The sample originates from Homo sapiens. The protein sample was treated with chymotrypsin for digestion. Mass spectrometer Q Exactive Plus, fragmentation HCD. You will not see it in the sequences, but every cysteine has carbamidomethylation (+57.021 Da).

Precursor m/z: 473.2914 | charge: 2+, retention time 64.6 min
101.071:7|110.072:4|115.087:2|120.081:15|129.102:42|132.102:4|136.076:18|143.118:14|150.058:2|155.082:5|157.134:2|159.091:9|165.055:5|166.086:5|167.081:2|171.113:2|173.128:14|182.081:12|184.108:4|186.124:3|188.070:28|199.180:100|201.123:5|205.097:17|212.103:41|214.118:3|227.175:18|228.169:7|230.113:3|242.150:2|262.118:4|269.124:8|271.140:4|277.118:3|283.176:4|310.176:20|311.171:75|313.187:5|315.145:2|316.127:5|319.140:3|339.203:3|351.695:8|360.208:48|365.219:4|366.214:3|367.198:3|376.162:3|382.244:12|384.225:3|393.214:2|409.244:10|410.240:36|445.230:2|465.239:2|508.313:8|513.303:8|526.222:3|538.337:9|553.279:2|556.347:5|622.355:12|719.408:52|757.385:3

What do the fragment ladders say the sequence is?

The precursor at m/z 473.2914 with charge 2+ has a neutral mass of 944.568 Da.

y fragments, read from the C-terminus, starting with one water and one proton (19.018):
y1 182.081: +163.063 = Y
y2 310.176: +128.095 = K
y3 409.244: +99.068 = V
y4 508.313: +99.069 = V
y5 622.355: +114.042 = N
y6 719.408: +97.053 = P
What remains between the final y ion and the whole peptide (MH+)? 226.17 = a mass that would fit L/I + L/I

Putting the steps together: (226.17 Da)PNVVKY. This is not a full sequence.

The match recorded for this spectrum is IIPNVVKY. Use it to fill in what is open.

The gap of 226.17 is II, calculated 226.168.
Calculated mass 944.570 Da; observed 944.568 Da.

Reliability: very strong, 99%
Peak identities: [(136.076, "immonium Y"), (182.081, "y1+"), (199.180, "a2+"), (227.175, "b2+"), (310.176, "y2+"), (311.171, "PNV internal"), (313.187, "NVV internal"), (351.695, "y6-NH3++"), (360.208, "y6++"), (409.244, "y3+"), (410.240, "PNVV internal"), (508.313, "y4+"), (538.337, "PNVVK internal"), (622.355, "y5+"), (719.408, "y6+")]